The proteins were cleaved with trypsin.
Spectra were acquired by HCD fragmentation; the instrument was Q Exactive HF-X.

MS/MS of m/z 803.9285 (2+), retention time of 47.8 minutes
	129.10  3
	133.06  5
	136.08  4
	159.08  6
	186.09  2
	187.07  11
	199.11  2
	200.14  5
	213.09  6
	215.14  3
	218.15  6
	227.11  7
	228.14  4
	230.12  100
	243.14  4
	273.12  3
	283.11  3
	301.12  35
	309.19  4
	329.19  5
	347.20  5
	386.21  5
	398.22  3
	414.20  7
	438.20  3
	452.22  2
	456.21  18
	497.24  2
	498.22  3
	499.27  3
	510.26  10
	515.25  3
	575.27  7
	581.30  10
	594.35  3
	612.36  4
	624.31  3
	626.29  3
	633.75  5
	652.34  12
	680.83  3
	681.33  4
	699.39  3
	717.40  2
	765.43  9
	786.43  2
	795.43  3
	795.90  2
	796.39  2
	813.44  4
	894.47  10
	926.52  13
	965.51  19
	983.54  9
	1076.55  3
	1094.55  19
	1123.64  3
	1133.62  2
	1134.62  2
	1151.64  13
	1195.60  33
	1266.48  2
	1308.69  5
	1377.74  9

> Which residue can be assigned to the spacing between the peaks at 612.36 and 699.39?
The step is 87.03; serine (S) has residue mass 87.03 and matches it.

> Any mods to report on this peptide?
Modifications to report: none.

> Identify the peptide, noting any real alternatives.
  FLHTLSNLGPAPEPN: 0.99

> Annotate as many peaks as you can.
| m/z | ion |
|---|---|
| 133.06 | y1 |
| 199.11 | int. PE-CO |
| 200.14 | int. NL-CO |
| 213.09 | y2-NH3 |
| 215.14 | int. TL |
| 227.11 | int. PE |
| 228.14 | int. NL |
| 230.12 | y2 |
| 398.22 | b3 |
| 438.20 | y4-H2O |
| 456.21 | y4 |
| 499.27 | b4 |
| 594.35 | b5-H2O |
| 612.36 | b5 |
| 624.31 | y6 |
| 681.33 | y7 |
| 699.39 | b6 |
| 795.43 | b7-H2O |
| 813.44 | b7 |
| 926.52 | b8 |
| 983.54 | b9 |
| 1123.64 | a11 |
| 1133.62 | b11-H2O |
| 1134.62 | b11-H2O M+1 |
| 1151.64 | b11 |
| 1377.74 | b13 |